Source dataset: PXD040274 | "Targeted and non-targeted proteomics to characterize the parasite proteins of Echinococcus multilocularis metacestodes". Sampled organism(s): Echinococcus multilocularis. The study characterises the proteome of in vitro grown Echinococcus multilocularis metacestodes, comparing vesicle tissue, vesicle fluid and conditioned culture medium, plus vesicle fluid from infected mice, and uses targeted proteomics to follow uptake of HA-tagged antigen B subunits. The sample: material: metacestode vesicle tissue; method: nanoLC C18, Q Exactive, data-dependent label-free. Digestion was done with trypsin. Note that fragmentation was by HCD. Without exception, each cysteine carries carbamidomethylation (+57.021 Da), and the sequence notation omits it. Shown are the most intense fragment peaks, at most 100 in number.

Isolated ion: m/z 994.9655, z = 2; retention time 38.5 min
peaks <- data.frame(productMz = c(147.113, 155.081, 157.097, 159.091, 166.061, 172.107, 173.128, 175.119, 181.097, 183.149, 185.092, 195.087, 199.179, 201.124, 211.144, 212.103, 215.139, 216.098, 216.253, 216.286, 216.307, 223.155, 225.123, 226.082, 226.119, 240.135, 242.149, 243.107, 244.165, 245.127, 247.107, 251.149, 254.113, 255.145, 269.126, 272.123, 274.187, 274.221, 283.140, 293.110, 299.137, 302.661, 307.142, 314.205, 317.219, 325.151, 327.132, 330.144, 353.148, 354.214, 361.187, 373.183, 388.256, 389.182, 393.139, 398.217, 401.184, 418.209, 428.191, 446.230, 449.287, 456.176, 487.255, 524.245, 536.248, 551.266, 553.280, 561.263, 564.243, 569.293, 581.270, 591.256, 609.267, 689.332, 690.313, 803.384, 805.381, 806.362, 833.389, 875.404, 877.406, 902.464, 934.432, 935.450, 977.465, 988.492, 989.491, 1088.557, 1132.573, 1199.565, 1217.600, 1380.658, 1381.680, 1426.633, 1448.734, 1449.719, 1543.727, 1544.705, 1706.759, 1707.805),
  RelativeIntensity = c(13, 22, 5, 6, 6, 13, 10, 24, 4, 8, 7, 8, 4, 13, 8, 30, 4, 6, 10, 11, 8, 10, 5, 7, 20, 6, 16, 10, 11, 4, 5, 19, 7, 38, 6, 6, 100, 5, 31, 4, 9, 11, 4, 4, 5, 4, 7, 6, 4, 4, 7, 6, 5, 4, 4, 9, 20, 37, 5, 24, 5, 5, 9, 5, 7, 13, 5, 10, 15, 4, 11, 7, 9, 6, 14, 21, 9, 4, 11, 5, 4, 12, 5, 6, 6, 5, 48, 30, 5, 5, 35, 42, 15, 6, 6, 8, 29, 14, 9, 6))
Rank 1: GPGAYYYEVSVLEDGDVR - very strong, 99%
Chemical formula: C89H129N21O31; Mass error: +0.1 ppm; Share of listed intensity explained: 47%; Bonds covered: 13 of 17; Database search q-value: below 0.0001; Species: Echinococcus multilocularis; Residues the ladder does not order: G1-P2, L12-E13, D14-D16
Annotation:
y1: 175.119
y2: 274.187
y5: 561.263
y7: 803.384
y8: 902.464
y9: 989.491
y10: 1088.557
y11: 1217.600
y12: 1380.658
y13: 1543.727
b2: 155.081
b3: 212.103
b4: 283.140
b6: 609.267
b5-H2O: 428.191
b6-H2O: 591.256
a4: 255.145
a6: 581.270
internal-PGA: 226.119
internal-GDV: 272.123
internal-YY-CO: 299.137
internal-YY: 327.132
internal-PGAY: 389.182
internal-YYE: 456.176